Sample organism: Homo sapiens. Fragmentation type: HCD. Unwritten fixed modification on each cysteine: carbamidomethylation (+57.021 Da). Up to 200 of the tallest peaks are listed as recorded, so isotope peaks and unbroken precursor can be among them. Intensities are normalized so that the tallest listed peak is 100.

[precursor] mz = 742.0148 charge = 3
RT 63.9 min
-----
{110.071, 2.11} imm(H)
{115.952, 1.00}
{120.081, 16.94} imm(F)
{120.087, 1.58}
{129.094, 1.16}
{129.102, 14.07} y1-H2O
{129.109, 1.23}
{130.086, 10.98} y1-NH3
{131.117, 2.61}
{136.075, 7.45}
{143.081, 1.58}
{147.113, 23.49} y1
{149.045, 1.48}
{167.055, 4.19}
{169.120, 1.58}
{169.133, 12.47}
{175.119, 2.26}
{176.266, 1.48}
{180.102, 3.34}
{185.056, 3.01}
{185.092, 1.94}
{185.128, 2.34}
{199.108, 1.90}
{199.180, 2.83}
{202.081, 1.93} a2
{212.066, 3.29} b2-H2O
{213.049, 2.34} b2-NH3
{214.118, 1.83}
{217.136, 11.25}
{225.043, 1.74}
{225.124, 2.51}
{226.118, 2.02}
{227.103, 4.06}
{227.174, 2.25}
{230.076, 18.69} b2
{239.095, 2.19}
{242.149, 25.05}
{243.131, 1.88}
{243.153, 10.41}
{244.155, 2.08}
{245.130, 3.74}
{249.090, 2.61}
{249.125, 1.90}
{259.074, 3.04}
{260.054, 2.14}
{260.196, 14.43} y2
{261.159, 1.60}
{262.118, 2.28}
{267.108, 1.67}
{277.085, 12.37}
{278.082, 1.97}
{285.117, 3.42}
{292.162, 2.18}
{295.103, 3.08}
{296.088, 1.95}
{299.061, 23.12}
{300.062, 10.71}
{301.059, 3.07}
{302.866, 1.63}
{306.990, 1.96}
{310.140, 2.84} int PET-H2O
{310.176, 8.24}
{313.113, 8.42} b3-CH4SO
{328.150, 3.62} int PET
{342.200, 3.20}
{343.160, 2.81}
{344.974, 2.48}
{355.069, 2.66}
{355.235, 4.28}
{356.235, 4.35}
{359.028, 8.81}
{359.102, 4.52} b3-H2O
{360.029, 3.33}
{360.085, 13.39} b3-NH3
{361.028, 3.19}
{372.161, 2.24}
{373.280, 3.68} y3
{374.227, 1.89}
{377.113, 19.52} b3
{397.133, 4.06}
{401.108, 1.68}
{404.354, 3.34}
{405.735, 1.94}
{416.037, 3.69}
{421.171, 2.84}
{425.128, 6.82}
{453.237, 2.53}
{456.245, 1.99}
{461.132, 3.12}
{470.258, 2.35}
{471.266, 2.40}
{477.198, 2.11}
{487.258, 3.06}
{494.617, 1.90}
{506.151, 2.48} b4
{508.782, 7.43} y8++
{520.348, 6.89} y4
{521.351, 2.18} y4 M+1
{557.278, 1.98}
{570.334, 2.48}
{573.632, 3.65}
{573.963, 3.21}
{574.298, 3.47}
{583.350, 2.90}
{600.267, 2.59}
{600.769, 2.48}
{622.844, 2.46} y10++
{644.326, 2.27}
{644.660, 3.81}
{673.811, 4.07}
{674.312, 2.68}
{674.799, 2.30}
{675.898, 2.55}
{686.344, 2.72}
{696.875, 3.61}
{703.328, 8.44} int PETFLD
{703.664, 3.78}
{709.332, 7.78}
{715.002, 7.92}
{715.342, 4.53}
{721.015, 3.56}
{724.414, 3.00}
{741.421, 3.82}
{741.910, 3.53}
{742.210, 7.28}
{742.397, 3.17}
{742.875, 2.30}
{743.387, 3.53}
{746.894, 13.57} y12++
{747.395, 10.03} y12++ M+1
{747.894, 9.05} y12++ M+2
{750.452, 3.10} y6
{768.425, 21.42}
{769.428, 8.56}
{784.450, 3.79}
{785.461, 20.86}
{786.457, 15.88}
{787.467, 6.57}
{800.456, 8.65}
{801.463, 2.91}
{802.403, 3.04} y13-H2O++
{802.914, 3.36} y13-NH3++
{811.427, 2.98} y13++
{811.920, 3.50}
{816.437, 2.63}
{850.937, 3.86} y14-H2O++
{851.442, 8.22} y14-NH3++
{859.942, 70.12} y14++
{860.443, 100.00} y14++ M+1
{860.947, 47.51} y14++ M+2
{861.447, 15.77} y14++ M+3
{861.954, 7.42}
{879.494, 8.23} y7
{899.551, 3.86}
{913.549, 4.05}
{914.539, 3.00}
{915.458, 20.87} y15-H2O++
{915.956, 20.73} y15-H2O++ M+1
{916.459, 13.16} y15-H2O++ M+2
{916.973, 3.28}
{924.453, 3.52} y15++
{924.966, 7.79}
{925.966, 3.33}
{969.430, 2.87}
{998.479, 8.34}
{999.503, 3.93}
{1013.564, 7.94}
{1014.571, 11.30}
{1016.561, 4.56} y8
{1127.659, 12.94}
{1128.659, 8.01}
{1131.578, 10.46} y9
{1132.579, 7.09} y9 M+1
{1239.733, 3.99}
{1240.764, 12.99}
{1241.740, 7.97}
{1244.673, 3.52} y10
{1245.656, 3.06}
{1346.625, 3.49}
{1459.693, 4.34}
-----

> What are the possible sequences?
* DNM[Oxidation]EPETFLDHEMVFLLK (confidence 99%)

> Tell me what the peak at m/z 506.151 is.
m/z 506.151 corresponds to b4, i.e. the first 4 residues (DNME), charge 1+.

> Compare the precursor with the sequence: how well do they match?
The theoretical m/z is 742.0149, which gives an error of -0.1 ppm.

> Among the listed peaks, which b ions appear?
b2, b3 and b4.

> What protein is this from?
Mediator of RNA polymerase II transcription subunit 18 (MED18, Q9BUE0), residues 44 to 61.